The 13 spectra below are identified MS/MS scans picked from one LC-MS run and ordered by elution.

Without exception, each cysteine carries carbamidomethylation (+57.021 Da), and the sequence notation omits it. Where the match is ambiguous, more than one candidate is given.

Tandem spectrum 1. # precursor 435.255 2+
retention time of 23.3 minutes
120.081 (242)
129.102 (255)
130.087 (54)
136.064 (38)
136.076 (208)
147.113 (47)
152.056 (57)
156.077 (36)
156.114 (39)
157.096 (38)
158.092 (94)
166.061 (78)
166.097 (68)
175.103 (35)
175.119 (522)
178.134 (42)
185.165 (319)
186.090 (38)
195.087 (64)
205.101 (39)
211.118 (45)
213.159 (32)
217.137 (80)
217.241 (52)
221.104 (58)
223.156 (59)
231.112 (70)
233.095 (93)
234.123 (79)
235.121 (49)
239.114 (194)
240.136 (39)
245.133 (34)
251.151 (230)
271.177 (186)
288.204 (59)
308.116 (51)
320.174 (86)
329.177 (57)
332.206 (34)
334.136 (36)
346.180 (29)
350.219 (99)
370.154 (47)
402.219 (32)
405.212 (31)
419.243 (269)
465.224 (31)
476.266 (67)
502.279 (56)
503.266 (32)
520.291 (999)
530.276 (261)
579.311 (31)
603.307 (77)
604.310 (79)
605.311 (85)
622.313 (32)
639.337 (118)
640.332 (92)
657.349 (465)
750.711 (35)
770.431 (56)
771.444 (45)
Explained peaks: 175.119 y1, 288.204 y2, 419.243 y3, 520.291 y4, 657.349 y5, 329.177 y5^2, 770.431 y6, 213.159 b2, 350.219 b3, 158.092 y1-NH3, 271.177 y2-NH3, 402.219 y3-NH3, 502.279 y4-H2O, 503.266 y4-NH3, 639.337 y5-H2O, 640.332 y5-NH3, 320.174 y5-H2O^2, 332.206 b3-H2O, 185.165 a2, 205.101 int. TM-CO, 211.118 int. HT-CO, 217.137 int. MI-CO, 221.104 int. HT-H2O, 223.156 int. LH-CO, 233.095 int. TM, 239.114 int. HT, 245.133 int. MI, 251.151 int. LH, 346.180 int. TMI, 370.154 int. HTM
Likeliest peptide: VLHTMIR - 99%
Bonds covered: 6 of 6
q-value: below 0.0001

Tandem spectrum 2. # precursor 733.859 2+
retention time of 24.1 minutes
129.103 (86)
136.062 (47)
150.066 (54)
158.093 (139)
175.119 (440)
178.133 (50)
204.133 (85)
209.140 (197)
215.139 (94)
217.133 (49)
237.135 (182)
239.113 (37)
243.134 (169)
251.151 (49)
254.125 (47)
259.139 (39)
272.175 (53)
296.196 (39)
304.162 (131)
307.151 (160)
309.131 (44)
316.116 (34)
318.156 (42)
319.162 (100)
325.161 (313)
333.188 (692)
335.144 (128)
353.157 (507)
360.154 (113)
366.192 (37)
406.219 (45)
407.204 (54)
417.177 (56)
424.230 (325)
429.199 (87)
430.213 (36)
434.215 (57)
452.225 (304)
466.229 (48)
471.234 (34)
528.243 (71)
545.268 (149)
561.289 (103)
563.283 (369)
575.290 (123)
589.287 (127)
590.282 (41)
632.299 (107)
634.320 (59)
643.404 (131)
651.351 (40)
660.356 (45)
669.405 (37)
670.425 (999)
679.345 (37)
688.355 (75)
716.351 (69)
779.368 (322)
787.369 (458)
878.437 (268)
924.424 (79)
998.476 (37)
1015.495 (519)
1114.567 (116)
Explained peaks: 175.119 y1, 333.188 y3, 545.268 y5, 632.299 y6, 779.368 y7, 878.437 y8, 1015.495 y9, 1114.567 y10, 353.157 b4, 452.225 b5, 589.287 b6, 688.355 b7, 158.093 y1-NH3, 259.139 y2-NH3, 528.243 y5-NH3, 998.476 y9-NH3, 335.144 b4-H2O, 434.215 b5-H2O, 325.161 a4, 424.230 a5, 561.289 a6, 660.356 a7, 209.140 int. HV-CO, 237.135 int. HV, 239.113 int. TH, 471.234 int. HVFS
Likeliest peptide: GGTHVHVFSPDGTR - 99%
Bonds covered: 8 of 13
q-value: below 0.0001

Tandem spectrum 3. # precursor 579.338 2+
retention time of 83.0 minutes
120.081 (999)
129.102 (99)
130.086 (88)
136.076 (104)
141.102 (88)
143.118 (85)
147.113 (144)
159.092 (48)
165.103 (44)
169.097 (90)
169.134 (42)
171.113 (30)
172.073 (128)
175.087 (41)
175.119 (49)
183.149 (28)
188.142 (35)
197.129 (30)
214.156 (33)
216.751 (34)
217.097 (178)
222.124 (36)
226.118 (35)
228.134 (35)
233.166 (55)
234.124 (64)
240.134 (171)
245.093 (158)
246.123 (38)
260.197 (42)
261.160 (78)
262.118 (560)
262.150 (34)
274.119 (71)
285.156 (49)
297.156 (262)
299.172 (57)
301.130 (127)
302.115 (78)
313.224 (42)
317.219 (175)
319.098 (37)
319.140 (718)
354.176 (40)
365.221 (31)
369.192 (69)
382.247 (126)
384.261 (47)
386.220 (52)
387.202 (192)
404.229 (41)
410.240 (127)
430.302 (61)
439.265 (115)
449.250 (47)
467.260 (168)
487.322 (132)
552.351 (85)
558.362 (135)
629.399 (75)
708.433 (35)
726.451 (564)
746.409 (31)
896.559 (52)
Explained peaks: 147.113 y1, 260.197 y2, 317.219 y3, 430.302 y4, 487.322 y5, 558.362 y6, 629.399 y7, 726.451 y8, 896.559 y10, 262.118 b2, 319.140 b3, 129.102 y1-H2O, 130.086 y1-NH3, 245.093 b2-NH3, 301.130 b3-H2O, 302.115 b3-NH3, 234.124 a2, 141.102 int. PA-CO, 143.118 int. GL-CO, 169.097 int. PA, 171.113 int. GL, 172.073 int. NG, 228.134 int. GIG, 240.134 int. PAA, 285.156 int. NGL, 297.156 int. PAAG, 299.172 int. AGIG, 410.240 int. PAAGI, 467.260 int. PAAGIG, 120.081 imm(F)
Likeliest peptide: FNGLPAAGIGIK - 99%
Bonds covered: 10 of 11
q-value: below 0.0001

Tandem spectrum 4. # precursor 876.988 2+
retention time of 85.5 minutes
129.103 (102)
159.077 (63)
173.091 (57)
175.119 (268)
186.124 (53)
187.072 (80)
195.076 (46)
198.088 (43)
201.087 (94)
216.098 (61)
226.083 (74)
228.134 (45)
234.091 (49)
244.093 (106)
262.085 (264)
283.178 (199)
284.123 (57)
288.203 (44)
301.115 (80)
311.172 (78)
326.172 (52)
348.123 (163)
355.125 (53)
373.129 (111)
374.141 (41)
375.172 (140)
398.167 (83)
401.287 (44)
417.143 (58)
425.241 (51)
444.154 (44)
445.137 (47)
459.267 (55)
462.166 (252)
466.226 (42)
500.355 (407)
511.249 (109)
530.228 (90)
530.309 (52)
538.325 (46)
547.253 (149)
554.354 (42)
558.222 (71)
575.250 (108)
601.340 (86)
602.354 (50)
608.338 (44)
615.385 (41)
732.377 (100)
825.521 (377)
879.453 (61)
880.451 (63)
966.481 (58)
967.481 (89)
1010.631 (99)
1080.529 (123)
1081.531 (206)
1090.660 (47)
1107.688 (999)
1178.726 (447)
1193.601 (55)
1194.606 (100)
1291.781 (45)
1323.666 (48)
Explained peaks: 175.119 y1, 288.203 y2, 401.287 y3, 500.355 y4, 615.385 y5, 825.521 y7, 1010.631 y9, 1107.688 y10, 554.354 y10^2, 1178.726 y11, 201.087 b2, 348.123 b3, 462.166 b4, 575.250 b5, 1090.660 y10-NH3, 284.123 b3-CH4SO, 398.167 b4-CH4SO, 444.154 b4-H2O, 445.137 b4-NH3, 511.249 b5-CH4SO, 558.222 b5-NH3, 173.091 a2, 547.253 a5, 186.124 int. GK, 228.134 int. NI, 234.091 int. M(+15.99)N-CO, 262.085 int. M(+15.99)N, 283.178 int. PGK, 326.172 int. PLD, 375.172 int. M(+15.99)NI, 425.241 int. PLDV, 538.325 int. PLDVI, 608.338 int. PGKPLD
Likeliest peptide: AEM(+15.99)NIAPGKPLDVILR - 99%
Bonds covered: 12 of 15
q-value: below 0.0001
Probable co-eluting peptide: GENEEINSFMAANAVR/2 at m/z 876.40, with 187.072 b2, 301.115 b3, 459.267 y4, 601.340 y6, 732.377 y7, 879.453 y8, 966.481 y9, 1080.529 y10

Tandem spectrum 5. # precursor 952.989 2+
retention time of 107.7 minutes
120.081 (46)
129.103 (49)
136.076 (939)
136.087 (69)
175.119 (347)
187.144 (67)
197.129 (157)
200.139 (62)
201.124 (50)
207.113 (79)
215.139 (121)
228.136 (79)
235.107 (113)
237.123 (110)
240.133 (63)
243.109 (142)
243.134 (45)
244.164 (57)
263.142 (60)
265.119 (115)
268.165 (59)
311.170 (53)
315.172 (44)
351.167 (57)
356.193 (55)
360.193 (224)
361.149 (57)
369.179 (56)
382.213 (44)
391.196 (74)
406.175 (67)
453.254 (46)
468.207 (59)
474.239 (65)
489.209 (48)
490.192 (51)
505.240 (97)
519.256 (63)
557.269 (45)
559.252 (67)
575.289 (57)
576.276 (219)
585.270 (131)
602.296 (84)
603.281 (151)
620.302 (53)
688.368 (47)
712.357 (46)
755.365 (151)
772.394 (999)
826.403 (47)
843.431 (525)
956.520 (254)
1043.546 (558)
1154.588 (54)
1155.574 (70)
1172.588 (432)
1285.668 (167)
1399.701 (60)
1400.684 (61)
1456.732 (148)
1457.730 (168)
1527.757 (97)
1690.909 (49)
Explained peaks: 175.119 y1, 391.196 y3, 505.240 y4, 576.276 y5, 772.394 y7, 843.431 y8, 956.520 y9, 1043.546 y10, 1172.588 y11, 1285.668 y12, 1399.701 y13, 1456.732 y14, 1527.757 y15, 215.139 b2, 620.302 b6, 559.252 y5-NH3, 755.365 y7-NH3, 826.403 y8-NH3, 1154.588 y11-H2O, 1155.574 y11-NH3, 197.129 b2-H2O, 360.193 b3-H2O, 602.296 b6-H2O, 603.281 b6-NH3, 187.144 a2, 200.139 int. NL-CO, 201.124 int. SL, 207.113 int. YA-CO, 228.136 int. NL, 235.107 int. YA, 237.123 int. TY-CO, 243.109 int. AGN, 243.134 int. LE, 265.119 int. TY, 268.165 int. APV, 356.193 int. AGNL, 136.076 imm(Y), 1457.730 y14 iso1
Likeliest peptide: LTYAGNLESLAPVANSER - 99%
Bonds covered: 14 of 17
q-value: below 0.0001

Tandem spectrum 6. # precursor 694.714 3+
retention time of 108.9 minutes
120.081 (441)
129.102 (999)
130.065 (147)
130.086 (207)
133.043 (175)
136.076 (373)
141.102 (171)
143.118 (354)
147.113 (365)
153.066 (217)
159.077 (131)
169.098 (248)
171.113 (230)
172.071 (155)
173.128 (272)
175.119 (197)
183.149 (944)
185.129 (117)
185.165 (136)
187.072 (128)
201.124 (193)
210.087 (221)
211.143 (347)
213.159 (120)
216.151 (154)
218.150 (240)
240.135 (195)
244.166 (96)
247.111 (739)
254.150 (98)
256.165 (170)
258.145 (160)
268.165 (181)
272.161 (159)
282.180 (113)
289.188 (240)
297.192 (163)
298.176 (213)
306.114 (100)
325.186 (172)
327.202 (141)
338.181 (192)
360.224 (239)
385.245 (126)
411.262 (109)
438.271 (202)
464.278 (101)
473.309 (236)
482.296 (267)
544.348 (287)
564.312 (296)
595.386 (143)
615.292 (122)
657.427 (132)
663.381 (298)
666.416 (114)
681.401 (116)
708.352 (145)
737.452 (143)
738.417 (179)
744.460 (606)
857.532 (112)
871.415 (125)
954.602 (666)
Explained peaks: 147.113 y1, 218.150 y2, 289.188 y3, 360.224 y4, 473.309 y5, 544.348 y6, 657.427 y7, 744.460 y8, 954.602 y10, 187.072 b2, 681.401 b7, 738.417 b8, 129.102 y1-H2O, 130.086 y1-NH3, 201.124 y2-NH3, 272.161 y3-NH3, 564.312 b6-H2O, 663.381 b7-H2O, 159.077 a2, 258.145 a3, 256.165 int. ALA, 268.165 int. PAV, 297.192 int. KPA, 298.176 int. PIS, 325.186 int. PAVG, 327.202 int. ALAA, 385.245 int. ISLA, 411.262 int. PISL, 482.296 int. PISLA, 595.386 int. PISLAL, 133.043 imm(C(cam))
Likeliest peptide: EGVKPAVGCTEPISLALAAAK - 99%
Bonds covered: 12 of 20
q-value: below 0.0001

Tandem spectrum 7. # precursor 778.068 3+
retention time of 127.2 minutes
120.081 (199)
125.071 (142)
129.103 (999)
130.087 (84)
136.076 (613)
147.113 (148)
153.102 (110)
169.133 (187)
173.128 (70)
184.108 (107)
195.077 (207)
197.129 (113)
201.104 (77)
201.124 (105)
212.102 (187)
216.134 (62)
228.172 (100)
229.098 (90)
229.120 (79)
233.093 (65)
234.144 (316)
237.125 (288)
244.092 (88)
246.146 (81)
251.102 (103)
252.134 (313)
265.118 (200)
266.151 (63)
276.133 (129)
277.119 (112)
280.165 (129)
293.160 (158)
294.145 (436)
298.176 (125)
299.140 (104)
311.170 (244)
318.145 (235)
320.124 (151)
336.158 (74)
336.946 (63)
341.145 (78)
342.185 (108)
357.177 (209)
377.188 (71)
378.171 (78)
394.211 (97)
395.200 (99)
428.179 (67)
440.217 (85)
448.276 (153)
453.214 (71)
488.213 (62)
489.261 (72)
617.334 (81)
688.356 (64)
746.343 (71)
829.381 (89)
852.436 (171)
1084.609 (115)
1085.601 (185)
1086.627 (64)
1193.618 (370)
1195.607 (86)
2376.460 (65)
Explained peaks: 147.113 y1, 234.144 y2, 448.276 y4, 852.436 y7, 1193.618 y10, 212.102 b2, 311.170 b3, 129.103 y1-H2O, 130.087 y1-NH3, 216.134 y2-H2O, 688.356 y6-NH3, 195.077 b2-NH3, 293.160 b3-H2O, 294.145 b3-NH3, 394.211 b4-H2O, 184.108 a2, 280.165 int. PVT-H2O, 298.176 int. PVT, 342.185 int. PML, 428.179 int. TYY, 120.081 imm(F), 136.076 imm(Y)
Likeliest peptide: NPVTYYSSVKPMLFQETISK - 90%
Bonds covered: 7 of 19
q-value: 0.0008

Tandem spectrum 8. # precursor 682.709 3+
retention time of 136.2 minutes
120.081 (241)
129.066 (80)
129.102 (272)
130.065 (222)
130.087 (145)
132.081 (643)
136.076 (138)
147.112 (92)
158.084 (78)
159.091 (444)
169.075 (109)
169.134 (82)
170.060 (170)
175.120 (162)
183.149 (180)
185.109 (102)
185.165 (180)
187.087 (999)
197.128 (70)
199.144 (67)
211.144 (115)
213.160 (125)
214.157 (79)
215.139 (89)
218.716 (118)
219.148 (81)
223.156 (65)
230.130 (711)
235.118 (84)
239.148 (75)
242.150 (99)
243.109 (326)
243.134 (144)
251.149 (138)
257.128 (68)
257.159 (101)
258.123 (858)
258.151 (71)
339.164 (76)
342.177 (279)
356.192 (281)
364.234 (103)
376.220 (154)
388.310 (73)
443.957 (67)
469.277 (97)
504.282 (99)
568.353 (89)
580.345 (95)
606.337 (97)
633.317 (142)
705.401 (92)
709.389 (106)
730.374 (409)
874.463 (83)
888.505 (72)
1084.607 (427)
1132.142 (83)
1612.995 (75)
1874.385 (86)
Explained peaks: 147.112 y1, 376.220 y3, 633.317 y5, 874.463 y7, 1084.607 y9, 258.123 b2, 129.102 y1-H2O, 130.087 y1-NH3, 257.159 y2-H2O, 230.130 a2, 342.177 int. VNQ, 356.192 int. NQL, 364.234 int. LLH, 469.277 int. NQLL, 580.345 int. PLIQQ, 709.389 int. PLIQQE, 159.091 imm(W)
Likeliest peptide: AWVNQLLHPLIQQETQK - 90%
Bonds covered: 6 of 16
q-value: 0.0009

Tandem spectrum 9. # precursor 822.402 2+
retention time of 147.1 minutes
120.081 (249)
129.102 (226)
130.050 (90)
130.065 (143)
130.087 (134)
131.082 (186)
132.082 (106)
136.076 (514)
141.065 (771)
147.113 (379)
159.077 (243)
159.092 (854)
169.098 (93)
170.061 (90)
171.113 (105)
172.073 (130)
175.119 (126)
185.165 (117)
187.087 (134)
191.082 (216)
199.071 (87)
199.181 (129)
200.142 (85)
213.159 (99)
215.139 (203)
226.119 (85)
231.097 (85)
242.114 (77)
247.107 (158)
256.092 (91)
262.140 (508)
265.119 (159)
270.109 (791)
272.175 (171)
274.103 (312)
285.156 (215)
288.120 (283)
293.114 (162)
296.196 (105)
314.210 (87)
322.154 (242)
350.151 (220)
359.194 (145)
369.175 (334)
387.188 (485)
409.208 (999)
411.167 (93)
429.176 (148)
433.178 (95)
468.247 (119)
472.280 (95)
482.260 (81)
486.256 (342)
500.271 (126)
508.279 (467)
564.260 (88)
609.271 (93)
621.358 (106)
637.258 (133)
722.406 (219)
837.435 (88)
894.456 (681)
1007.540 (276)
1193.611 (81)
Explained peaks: 147.113 y1, 262.140 y2, 409.208 y3, 508.279 y4, 621.358 y5, 722.406 y6, 837.435 y7, 894.456 y8, 1007.540 y9, 1193.611 y10, 159.077 b2, 288.120 b3, 637.258 b5, 129.102 y1-H2O, 130.087 y1-NH3, 141.065 b2-H2O, 270.109 b3-H2O, 131.082 a2, 609.271 a5, 171.113 int. IG, 185.165 int. LV-CO, 213.159 int. LV, 215.139 int. TL, 231.097 int. TE, 256.092 int. GDT-H2O, 265.119 int. EY-CO, 274.103 int. GDT, 293.114 int. EY, 296.196 int. TLV-H2O, 314.210 int. TLV, 322.154 int. YW-CO, 350.151 int. YW, 387.188 int. IGDT, 120.081 imm(F), 136.076 imm(Y), 159.092 imm(W)
Likeliest peptide: GTEYWIGDTLVFDK - 99%
Bonds covered: 12 of 13
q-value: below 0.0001

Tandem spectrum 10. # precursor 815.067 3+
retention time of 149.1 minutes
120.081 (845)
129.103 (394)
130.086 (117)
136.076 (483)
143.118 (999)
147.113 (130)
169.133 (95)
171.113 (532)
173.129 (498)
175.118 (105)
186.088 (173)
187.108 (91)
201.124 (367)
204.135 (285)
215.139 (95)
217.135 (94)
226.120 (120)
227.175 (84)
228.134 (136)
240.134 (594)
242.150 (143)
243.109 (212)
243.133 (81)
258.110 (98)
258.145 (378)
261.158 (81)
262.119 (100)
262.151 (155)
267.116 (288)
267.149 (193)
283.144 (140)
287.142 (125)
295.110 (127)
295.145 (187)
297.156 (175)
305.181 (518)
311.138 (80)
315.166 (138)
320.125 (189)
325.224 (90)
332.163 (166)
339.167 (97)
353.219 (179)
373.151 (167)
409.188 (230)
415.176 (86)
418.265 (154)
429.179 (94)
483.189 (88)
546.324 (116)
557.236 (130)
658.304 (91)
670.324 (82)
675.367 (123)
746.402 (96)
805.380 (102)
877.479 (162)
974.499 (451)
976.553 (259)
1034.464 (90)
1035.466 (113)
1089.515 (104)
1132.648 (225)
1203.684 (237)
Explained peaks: 147.113 y1, 204.135 y2, 305.181 y3, 418.265 y4, 546.324 y5, 675.367 y6, 746.402 y7, 974.499 y9, 1089.515 y10, 171.113 b2, 258.145 b3, 129.103 y1-H2O, 130.086 y1-NH3, 187.108 y2-NH3, 201.124 y4-NH3^2, 240.134 b3-H2O, 353.219 b4-H2O, 143.118 a2, 215.139 int. IT, 242.150 int. QI, 243.133 int. LE, 258.110 int. EQ, 267.116 int. MY-CO, 283.144 int. YF-CO, 295.110 int. MY, 311.138 int. YF, 320.125 int. FGD, 332.163 int. SLM, 429.179 int. PMAE, 483.189 int. YFGD, 557.236 int. PMAEQ, 670.324 int. PMAEQI, 120.081 imm(F), 136.076 imm(Y)
Likeliest peptide: AVSLMYFGDLEKDPMAEQITGK - 99%
Bonds covered: 11 of 21
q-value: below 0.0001

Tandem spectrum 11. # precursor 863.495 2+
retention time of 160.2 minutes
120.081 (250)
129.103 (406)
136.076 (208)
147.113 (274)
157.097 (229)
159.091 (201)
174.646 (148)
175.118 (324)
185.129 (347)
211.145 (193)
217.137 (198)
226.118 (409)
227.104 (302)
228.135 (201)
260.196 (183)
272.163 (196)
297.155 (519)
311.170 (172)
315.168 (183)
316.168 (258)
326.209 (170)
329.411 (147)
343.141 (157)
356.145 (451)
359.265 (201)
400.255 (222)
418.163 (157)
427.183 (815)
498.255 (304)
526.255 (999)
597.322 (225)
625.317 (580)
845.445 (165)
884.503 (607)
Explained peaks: 147.113 y1, 260.196 y2, 359.265 y3, 884.503 y8, 157.097 b2, 315.168 b4, 226.118 b3-H2O, 297.155 b4-H2O, 129.103 a2, 316.168 int. ALM, 356.145 int. PEE, 427.183 int. PEEA, 625.317 int. PEEAVV
Likeliest peptide: GVSALMALVPEEAVVIK - 90%
Bonds covered: 6 of 16
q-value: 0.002

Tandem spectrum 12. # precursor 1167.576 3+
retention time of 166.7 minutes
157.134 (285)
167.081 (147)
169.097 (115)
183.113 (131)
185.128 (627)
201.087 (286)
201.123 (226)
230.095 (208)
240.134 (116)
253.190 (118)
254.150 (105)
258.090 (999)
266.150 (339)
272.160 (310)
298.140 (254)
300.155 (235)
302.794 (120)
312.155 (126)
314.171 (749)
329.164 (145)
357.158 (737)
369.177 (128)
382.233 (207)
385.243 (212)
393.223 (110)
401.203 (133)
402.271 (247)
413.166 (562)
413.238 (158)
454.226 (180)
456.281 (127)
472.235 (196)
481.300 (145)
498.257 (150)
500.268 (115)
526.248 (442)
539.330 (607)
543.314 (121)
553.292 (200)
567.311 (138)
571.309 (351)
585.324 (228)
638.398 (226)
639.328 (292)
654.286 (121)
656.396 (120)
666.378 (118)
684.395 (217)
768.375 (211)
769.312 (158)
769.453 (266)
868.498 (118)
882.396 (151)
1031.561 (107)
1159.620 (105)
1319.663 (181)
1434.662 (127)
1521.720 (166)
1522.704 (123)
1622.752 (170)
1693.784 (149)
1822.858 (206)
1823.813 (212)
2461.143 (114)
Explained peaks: 402.271 y4, 539.330 y5, 638.398 y6, 769.453 y7, 868.498 y8, 1031.561 y9, 1159.620 y11, 1319.663 y12, 1434.662 y13, 1521.720 y14, 1622.752 y15, 1693.784 y16, 1822.858 y17, 2461.143 y23, 185.128 b2, 314.171 b3, 413.238 b4, 571.309 b6, 684.395 b7, 385.243 y4-NH3, 553.292 b6-H2O, 666.378 b7-H2O, 157.134 a2, 543.314 a6, 656.396 a7, 254.150 int. TGL-H2O, 272.160 int. TGL, 298.140 int. PAE, 300.155 int. AEV, 357.158 int. PCV, 393.223 int. HAAL, 401.203 int. AEVT, 413.166 int. PAED, 526.248 int. PAEDL
Likeliest peptide: LAEVTGLPCVPAEDLIEATSDCGAYVMVHAALK - 99%
Bonds covered: 19 of 32
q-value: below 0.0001

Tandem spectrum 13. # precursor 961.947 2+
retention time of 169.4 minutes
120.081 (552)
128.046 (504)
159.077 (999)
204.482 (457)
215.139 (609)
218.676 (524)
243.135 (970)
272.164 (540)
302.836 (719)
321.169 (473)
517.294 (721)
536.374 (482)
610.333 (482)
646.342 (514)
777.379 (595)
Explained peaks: 517.294 y4, 646.342 y5, 777.379 y6, 159.077 b2, 272.164 b3
Likeliest peptide: SALEEVEMAWMELQEK - 90%
Bonds covered: 5 of 15
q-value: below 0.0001

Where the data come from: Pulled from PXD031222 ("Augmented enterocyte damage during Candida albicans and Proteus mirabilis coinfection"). Species listed for the study: Candida albicans and Proteus mirabilis HI4320. Sample conditions: strain: HI4320; medium: KBM cell culture medium; treatment: none (unconditioned medium); time: 5 h. Digestion: trypsin. MS used: Q Exactive HF.